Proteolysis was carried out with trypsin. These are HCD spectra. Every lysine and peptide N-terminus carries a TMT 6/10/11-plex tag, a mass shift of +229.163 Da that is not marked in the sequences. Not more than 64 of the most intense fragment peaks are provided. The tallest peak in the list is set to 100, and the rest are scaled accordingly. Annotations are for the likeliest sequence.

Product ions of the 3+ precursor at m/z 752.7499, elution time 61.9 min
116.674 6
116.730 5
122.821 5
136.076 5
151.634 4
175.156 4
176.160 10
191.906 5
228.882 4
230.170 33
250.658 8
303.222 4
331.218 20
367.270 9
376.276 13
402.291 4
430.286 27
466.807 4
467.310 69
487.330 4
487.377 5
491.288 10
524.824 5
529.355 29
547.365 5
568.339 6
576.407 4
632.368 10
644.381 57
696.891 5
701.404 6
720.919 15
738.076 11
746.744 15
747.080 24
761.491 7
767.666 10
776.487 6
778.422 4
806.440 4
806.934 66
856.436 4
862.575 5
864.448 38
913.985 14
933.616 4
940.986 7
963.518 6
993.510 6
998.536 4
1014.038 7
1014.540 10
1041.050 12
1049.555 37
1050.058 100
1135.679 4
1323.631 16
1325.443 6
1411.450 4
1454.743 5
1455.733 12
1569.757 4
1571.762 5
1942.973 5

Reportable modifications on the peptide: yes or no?
Yes, it has deamidation on N4.

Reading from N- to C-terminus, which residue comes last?
Lysine, symbol K.

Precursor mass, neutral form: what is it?
The neutral mass is 2255.228 Da, from (m/z − 1.00728) × 3.

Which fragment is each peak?
136.076  Imm-Y
230.170  tag ion
303.222  a1
331.218  b1
367.270  y2 2+
376.276  y1
402.291  a2
430.286  b2
467.310  y4 2+
524.824  y5 2+
529.355  b3
568.339  y6 2+
632.368  y7 2+
644.381  b4
696.891  y8 2+
701.404  b5
746.744  p-H2O 3+
747.080  p-NH3 3+
778.422  y9 2+
806.934  y10 2+
862.575  y3
864.448  y11 2+
913.985  y12 2+
933.616  y4
940.986  b13 2+
963.518  y13 2+
993.510  b7
1135.679  y6
1323.631  b10

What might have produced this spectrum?
TVVN(deam)GYEQSDAEKK
How sure: 99%
Close rivals: nothing close

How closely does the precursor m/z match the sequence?
m/z calculated: 752.7491. Resulting error: +1.1 ppm.

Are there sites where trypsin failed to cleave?
Yes; the enzyme missed 1, after K13.

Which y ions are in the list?
y1, y2, y3, y4, y5, y6, y7, y8, y9, y10, y11, y12 and y13.

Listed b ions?
b1, b2, b3, b4, b5, b7, b10 and b13.